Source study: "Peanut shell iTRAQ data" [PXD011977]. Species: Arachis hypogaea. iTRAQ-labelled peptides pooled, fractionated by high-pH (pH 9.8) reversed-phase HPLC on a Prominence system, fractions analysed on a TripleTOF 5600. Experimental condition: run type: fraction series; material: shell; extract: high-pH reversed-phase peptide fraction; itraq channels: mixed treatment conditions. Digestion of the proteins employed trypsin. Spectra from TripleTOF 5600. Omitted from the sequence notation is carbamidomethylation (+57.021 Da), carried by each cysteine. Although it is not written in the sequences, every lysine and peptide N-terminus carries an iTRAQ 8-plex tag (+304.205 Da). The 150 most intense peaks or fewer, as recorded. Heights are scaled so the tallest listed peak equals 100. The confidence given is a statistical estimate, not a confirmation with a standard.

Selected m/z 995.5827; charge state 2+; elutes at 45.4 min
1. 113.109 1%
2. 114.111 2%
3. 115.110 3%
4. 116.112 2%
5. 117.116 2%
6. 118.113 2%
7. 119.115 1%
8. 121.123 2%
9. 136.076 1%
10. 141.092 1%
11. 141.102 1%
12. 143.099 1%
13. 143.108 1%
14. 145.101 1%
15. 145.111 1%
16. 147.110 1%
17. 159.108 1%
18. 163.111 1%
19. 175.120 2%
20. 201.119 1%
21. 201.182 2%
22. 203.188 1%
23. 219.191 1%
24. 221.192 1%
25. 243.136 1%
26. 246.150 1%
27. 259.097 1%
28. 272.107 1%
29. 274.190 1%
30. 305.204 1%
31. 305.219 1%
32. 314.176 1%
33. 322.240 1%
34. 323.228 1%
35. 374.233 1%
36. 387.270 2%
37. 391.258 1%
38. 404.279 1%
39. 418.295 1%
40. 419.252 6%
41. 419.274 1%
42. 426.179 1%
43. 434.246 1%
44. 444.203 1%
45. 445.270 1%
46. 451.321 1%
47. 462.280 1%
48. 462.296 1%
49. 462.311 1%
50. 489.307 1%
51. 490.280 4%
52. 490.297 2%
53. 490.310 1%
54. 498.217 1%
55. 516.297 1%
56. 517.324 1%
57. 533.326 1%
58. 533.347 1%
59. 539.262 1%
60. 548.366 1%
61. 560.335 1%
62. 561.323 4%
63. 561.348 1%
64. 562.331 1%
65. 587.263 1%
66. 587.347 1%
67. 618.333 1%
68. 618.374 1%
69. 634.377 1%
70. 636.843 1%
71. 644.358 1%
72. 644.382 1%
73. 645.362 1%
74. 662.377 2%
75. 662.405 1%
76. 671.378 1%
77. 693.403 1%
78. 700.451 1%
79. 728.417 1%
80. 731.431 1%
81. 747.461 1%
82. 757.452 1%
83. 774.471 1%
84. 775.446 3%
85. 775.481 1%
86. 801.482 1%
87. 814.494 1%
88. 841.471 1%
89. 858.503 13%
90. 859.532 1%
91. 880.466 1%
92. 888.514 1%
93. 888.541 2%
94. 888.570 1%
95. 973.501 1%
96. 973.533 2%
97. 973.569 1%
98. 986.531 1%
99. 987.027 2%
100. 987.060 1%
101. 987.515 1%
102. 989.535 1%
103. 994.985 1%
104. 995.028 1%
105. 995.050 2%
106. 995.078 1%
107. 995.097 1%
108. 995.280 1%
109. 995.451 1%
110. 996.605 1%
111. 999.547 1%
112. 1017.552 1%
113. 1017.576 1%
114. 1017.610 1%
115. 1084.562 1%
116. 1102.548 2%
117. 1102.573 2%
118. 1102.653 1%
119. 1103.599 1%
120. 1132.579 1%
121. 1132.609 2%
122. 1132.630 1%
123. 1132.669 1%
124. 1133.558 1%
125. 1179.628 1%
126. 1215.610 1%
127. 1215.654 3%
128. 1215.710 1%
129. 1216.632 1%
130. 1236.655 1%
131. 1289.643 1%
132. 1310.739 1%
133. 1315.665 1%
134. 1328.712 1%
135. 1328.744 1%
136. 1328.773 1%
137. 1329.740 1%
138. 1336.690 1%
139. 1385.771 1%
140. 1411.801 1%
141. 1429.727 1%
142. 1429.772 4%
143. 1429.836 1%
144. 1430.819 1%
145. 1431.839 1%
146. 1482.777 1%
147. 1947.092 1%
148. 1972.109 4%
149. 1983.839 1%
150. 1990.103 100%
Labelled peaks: 113.109: tag reporter, 114.111: tag reporter, 115.110: tag reporter, 116.112: tag reporter, 117.116: tag reporter, 118.113: tag reporter, 119.115: tag reporter, 175.120: y1, 274.190: y2, 387.270: y3, 391.258: a1, 419.252: b1, 462.296: a2, 490.297: b2, 533.326: a3, 561.323: b3, 562.331: b3 M+1, 587.347: y5, 634.377: a4, 644.358: b4-H2O, 662.377: b4, 747.461: a5, 757.452: b5-H2O, 775.446: b5, 801.482: y7, 841.471: y8-NH3, 858.503: y8, 888.541: b6, 973.533: y9, 987.027: precursor-NH3++, 1017.576: b7, 1084.562: y10-H2O, 1102.573: y10, 1132.609: b8, 1215.654: y11, 1310.739: y12-H2O, 1328.744: y12, 1385.771: b11-H2O, 1429.772: y13, 1990.103: precursor
First choice: NAATLIEDGTLAELVR [99%]
PTMs: only the fixed ones | Elemental formula: C79[13C]7H148N23[15N]O29 | Theoretical neutral mass: 1989.1049 Da | Precursor mass error: +23.1 ppm | Share of listed intensity explained: 70% | Backbone bonds with an ion: 13 of 15 | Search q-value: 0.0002